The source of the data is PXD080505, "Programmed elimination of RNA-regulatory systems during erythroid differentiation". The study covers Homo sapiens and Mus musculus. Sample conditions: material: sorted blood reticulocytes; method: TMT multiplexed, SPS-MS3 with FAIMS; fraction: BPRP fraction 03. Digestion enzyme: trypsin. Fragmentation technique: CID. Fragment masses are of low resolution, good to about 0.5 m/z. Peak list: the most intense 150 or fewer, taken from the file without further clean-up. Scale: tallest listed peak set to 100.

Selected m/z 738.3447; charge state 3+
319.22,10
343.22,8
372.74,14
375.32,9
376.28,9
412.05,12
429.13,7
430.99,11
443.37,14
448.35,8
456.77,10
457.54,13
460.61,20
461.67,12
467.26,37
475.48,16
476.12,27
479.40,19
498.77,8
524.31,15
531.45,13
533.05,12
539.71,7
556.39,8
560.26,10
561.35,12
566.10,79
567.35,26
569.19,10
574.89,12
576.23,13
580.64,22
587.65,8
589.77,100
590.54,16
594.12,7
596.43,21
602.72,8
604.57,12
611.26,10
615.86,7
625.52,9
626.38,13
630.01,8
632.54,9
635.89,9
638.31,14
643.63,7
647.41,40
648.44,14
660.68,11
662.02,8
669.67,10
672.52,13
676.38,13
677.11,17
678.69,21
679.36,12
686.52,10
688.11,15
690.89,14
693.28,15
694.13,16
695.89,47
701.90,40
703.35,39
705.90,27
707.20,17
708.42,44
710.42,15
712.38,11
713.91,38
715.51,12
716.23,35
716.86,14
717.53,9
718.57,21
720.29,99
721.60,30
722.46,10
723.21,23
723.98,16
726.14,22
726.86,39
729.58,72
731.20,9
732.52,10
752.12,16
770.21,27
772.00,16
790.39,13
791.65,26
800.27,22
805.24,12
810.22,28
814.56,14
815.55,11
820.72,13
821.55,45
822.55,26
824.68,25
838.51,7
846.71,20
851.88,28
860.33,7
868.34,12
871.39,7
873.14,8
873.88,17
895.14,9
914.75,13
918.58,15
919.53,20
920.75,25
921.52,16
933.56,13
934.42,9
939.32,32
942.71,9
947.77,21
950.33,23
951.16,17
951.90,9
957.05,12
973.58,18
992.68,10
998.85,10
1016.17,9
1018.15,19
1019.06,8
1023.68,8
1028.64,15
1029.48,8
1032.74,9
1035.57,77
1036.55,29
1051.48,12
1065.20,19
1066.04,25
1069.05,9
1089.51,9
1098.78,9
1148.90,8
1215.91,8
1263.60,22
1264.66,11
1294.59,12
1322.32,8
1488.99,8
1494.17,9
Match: [TMT6plex]-FTTELVDLDC[Carbamidomethyl]SHSC[Carbamidomethyl]SGR
Posterior probability: 99%
Close rivals: n/a
Molecular formula: C88[13C]4H146N25[15N]O33S2; Theoretical neutral mass: 2212.0092 Da; Mass error: +1.4 ppm; Explained intensity: 22%; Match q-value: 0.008; Neutral mass: 2212.012 Da
Assignments:
mz,ion
589.77,y10++
566.10,b8-H2O++ or y5
1035.57,b7
821.55,b5
708.42,b4
647.41,y11++
703.35,y6
1036.55,b7 iso1
822.55,b5 iso1
824.68,b12++
950.33,y8
951.16,y8 iso1
790.39,y7
561.35,b3-H2O
574.89,b8++
712.38,b10++
319.22,y3
632.54,b9++